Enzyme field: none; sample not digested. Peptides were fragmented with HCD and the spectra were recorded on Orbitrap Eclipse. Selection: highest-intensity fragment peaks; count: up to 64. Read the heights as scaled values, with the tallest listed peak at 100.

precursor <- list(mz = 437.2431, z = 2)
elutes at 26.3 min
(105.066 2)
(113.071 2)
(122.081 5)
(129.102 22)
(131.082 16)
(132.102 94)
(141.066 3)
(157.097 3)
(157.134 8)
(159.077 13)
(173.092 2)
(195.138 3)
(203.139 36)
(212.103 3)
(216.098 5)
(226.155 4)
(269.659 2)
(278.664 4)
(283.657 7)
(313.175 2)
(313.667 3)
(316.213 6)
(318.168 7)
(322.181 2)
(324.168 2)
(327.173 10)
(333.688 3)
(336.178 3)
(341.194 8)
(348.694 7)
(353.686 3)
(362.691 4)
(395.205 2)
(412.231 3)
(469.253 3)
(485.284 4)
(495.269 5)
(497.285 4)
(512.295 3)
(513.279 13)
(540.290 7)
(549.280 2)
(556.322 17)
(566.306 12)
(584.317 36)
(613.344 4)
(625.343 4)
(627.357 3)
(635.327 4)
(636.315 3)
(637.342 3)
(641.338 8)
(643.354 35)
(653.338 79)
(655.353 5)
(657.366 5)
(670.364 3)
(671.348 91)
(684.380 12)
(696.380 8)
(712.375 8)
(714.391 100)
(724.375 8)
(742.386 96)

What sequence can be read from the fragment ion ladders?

The neutral mass of the precursor (m/z 437.2431, 2+) is 872.472 Da.

b series, N-terminal end first, starting from the mass of a proton (1.007):
b? 341.194: +340.187 = an unread stretch
b? 412.231: +71.037 = A
b? 513.279: +101.048 = T
b? 584.317: +71.038 = A
b? 671.348: +87.031 = S
b? 742.386: +71.038 = A
Last b -> MH+ - H2O (whole peptide): 113.08 = L/I

Together the steps give {340.187}ATASAL, with each open stretch written as its mass. L is written for L/I.

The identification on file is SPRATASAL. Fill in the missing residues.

340.187 = SPR (calculated 340.186)
Its calculated mass is 872.472 Da, and the precursor gives 872.472.

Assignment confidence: 0.99
Fragment matches:
131.082 → internal AS-CO
132.102 → y1+
141.066 → internal AS-H2O
157.097 → a2+
159.077 → internal AS
173.092 → internal AT
203.139 → y2+
283.657 → b6-H2O++
324.168 → b3-NH3+
327.173 → b7-H2O++
336.178 → b7++
341.194 → b3+
362.691 → b8-H2O++
395.205 → b4-NH3+
412.231 → b4+
485.284 → a5+
495.269 → b5-H2O+
497.285 → internal PRATA
513.279 → b5+
556.322 → a6+
566.306 → b6-H2O+
584.317 → b6+
643.354 → a7+
653.338 → b7-H2O+
671.348 → b7+
714.391 → a8+
724.375 → b8-H2O+
742.386 → b8+